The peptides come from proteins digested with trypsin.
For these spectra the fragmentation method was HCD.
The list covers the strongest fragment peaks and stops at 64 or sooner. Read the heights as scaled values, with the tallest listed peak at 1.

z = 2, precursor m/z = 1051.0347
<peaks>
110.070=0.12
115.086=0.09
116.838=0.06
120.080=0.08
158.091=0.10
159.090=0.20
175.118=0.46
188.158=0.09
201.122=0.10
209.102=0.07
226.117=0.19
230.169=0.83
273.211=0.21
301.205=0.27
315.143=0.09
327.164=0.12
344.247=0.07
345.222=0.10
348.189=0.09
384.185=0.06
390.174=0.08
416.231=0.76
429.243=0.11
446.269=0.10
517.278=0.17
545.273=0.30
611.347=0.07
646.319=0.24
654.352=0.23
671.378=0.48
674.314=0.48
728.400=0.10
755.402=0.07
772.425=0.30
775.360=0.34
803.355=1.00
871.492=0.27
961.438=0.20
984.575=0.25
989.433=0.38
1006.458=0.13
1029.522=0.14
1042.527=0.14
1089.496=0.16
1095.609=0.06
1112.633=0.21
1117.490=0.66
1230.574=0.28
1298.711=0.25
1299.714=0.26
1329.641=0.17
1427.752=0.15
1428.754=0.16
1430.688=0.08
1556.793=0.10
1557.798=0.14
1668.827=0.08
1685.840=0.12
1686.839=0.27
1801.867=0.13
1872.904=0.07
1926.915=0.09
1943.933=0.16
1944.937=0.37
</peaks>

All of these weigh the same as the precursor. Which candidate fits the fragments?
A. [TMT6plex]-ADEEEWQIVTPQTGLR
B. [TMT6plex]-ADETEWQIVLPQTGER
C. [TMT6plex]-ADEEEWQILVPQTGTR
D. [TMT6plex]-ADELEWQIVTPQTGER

A
b and y ions that find a matching peak: 22 for A, 10 for B, 16 for C and 6 for D.

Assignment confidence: 99%
Fragment annotation: 175.118 y1 +R, 345.222 y3 +GL, 446.269 y4 +T, 671.378 y6 +PQ, 772.425 y7 +T, 871.492 y8 +V, 984.575 y9 +I, 1112.633 y10 +Q, 1298.711 y11 +W, 1427.752 y12 +E, 1556.793 y13 +E, 1685.840 y14 +E, 301.205 b1 +[TMT6plex]-A, 416.231 b2 +D, 545.273 b3 +E, 674.314 b4 +E, 803.355 b5 +E, 989.433 b6 +W, 1117.490 b7 +Q, 1230.574 b8 +I, 1329.641 b9 +V, 1430.688 b10 +T, 158.091 y1-NH3, 429.243 y4-NH3, 654.352 y6-NH3, 755.402 y7-NH3, 1095.609 y10-NH3, 273.211 a1, 517.278 a3, 646.319 a4, 775.360 a5, 961.438 a6, 1089.496 a7, 1042.527 parent-NH3^2, 201.122 internal VT, 226.117 internal PQ, 315.143 internal WQ, 327.164 internal TPQ, 384.185 internal PQTG, 159.090 W immonium, 230.169 cleaved tag, 1299.714 y11 isotope, 1428.754 y12 isotope, 1557.798 y13 isotope